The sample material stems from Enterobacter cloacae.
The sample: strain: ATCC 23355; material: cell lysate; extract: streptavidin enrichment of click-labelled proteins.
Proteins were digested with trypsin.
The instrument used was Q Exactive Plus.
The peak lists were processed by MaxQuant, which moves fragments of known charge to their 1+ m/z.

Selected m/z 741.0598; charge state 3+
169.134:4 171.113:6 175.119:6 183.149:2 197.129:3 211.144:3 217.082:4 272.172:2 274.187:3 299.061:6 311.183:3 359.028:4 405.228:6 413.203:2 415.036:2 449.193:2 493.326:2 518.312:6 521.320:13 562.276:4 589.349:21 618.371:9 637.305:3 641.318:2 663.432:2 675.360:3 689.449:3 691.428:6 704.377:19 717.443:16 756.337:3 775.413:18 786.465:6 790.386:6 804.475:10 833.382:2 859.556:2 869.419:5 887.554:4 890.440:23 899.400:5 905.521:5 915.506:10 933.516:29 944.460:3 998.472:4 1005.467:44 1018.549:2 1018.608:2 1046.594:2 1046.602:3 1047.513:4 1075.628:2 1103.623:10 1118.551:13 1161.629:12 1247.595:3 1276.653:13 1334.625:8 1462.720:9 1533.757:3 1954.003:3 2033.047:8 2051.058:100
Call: AVPGRPIPVSELDDADALMVR
Match probability: 99%
Chemical formula: C96H161N27O31S | Error: +0.1 ppm | Explained intensity: 66% | Bond coverage: 15 of 20 | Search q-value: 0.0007 | Measured neutral mass: 2220.158 Da | Stretches of unproven order: A1-V2, G4-I7, P8-V9
Identified fragments: 169.134 int(VP-CO), 171.113 b2, 175.119 y1, 183.149 int(PI-CO), 197.129 int(VP), 211.144 int(PI), 217.082 int(SE), 274.187 y2, 311.183 int(PGR), 405.228 y3, 413.203 int(PVSE), 518.312 y4, 521.320 int(PGRPI), 589.349 y5, 618.371 int(PGRPIP), 641.318 int(PVSELD), 663.432 a7, 691.428 b7, 704.377 y6, 775.413 y7, 859.556 a9, 887.554 b9, 890.440 y8, 1005.467 y9, 1075.628 a11, 1103.623 b11, 1118.551 y10, 1247.595 y11, 1334.625 y12, 1954.003 y18, 2033.047 y19-H2O, 2051.058 y19